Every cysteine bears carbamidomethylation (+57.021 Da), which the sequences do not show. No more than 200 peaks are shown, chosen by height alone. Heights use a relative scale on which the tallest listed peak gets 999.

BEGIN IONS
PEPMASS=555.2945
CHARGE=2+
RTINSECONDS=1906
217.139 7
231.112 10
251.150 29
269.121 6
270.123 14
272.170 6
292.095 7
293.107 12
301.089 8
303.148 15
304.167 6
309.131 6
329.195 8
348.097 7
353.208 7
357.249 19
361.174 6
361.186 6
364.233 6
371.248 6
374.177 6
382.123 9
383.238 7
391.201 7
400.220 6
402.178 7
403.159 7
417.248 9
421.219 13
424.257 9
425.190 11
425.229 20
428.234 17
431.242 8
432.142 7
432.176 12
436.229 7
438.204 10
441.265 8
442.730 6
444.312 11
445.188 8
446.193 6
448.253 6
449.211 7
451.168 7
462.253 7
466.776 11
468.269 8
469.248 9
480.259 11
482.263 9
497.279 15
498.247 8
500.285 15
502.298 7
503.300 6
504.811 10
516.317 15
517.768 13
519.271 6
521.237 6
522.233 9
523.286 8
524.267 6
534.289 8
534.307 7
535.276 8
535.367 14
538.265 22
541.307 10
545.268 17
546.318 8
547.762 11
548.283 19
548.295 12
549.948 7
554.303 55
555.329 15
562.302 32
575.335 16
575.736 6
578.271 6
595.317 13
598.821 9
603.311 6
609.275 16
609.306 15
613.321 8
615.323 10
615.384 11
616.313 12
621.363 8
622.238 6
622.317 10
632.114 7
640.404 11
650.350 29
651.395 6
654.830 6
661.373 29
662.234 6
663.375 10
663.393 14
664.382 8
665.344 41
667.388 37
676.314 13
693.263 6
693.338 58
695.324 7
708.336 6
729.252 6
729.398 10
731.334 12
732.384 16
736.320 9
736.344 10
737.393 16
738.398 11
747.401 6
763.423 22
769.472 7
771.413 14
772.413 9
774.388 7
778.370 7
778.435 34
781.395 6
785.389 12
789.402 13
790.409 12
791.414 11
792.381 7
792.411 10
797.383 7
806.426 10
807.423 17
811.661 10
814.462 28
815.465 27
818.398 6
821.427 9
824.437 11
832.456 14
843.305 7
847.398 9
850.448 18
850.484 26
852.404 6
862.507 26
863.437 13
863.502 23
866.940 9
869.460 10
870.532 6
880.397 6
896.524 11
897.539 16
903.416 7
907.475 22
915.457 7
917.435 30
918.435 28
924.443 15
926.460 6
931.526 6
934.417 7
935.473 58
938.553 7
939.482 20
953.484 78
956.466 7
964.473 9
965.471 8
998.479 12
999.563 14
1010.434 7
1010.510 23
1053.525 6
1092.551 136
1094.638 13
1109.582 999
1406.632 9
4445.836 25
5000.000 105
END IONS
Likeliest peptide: RYELMLER
Confidence: 90%
Molecular formula: C48H80N14O14S | Matched intensity: 43% | Backbone bonds with an ion: 6 of 7 | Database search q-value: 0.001 | Measured neutral mass: 1108.574 Da
Ion assignments: 303.148 (b_2-NH3), 304.167 (y_2), 400.220 (y_3-NH3), 417.248 (y_3), 421.219 (a_3), 449.211 (b_3), 534.307 (a_4), 545.268 (b_4-NH3), 548.283 (y_4), 562.302 (b_4), 661.373 (y_5), 665.344 (a_5), 676.314 (b_5-NH3), 693.338 (b_5), 778.435 (a_6), 789.402 (b_6-NH3), 790.409 (b_6-NH3 isotope), 791.414 (b_6-NH3 2nd isotope), 792.411 (b_6-NH3 3rd isotope), 806.426 (b_6), 907.475 (a_7), 935.473 (b_7), 953.484 (y_7), 1109.582 (parent)

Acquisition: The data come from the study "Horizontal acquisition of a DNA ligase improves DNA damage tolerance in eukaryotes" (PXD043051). In terms of species, the sample is from Adineta vaga. The sample: material: whole animal soluble protein extract. Protease: trypsin. Instrument of acquisition: timsTOF Pro.